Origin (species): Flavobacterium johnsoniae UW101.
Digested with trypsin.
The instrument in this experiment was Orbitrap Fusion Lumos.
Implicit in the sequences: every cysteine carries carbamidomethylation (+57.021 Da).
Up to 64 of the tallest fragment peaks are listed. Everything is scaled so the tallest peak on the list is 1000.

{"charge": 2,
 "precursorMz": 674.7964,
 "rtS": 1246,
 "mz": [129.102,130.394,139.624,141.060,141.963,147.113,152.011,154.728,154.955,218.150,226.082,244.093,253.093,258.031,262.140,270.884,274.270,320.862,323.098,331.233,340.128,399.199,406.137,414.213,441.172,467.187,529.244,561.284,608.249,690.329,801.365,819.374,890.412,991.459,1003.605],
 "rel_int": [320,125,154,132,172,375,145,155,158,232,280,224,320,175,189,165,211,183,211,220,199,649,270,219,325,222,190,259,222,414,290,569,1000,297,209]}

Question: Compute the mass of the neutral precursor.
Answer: 1347.578 Da, i.e. (m/z − 1.00728) × 2.

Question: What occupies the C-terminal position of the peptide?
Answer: Residue: lysine (K).

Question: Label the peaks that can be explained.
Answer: y8 = 890.41 | y7 = 819.37 | y6 = 690.33 | y1 = 147.11 | b4-H2O = 441.17 | y1-H2O = 129.10 | y9 = 991.46 | y7-H2O = 801.37 | b2-H2O = 226.08 | y5 = 561.28 | y2 = 218.15 | b2 = 244.09 | y3 = 331.23 | b3-H2O = 340.13

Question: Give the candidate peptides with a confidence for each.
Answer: ENNTAEEDDIAK (almost certain)